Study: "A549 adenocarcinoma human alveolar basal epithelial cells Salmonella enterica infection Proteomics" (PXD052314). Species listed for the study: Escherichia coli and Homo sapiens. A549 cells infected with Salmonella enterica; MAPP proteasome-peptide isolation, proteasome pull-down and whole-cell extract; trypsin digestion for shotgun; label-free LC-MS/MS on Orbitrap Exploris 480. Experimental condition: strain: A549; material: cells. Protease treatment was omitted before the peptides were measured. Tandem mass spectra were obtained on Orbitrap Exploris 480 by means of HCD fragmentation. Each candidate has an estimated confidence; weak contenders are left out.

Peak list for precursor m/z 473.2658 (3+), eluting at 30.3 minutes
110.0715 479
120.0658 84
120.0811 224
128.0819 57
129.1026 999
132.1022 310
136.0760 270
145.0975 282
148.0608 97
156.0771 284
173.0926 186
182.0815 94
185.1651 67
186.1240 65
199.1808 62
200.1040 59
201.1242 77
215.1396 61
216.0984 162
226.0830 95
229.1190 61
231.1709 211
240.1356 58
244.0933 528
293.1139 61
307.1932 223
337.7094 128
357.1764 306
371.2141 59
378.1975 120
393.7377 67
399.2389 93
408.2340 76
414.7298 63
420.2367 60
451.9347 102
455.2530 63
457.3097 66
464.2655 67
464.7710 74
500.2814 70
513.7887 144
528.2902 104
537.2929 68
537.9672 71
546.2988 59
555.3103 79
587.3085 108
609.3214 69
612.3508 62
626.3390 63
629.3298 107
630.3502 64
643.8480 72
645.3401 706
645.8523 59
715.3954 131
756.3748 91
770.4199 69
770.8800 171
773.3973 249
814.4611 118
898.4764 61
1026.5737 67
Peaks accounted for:
132.1022,y1 +L
528.2902,b4
770.4199,b6 +LE
898.4764,b7 +Q
1026.5737,b8 +K
513.7887,b8++
587.3085,b9++ +M[Oxidation]
643.8480,b10++ +L
451.9347,parent-CH4SO+++
Candidate: RKNELEQKM[Oxidation]LL
Probability correct: 90%
Mods: oxidation on M9
Formula: C60H108N18O19S
Calculated monoisotopic mass: 1416.7759 Da
Protein match: 26S proteasome non-ATPase regulatory subunit 14 (PSMD14, O00487)
Position in protein: 208-218
Species: Homo sapiens
Precursor neutral mass: 1416.776 Da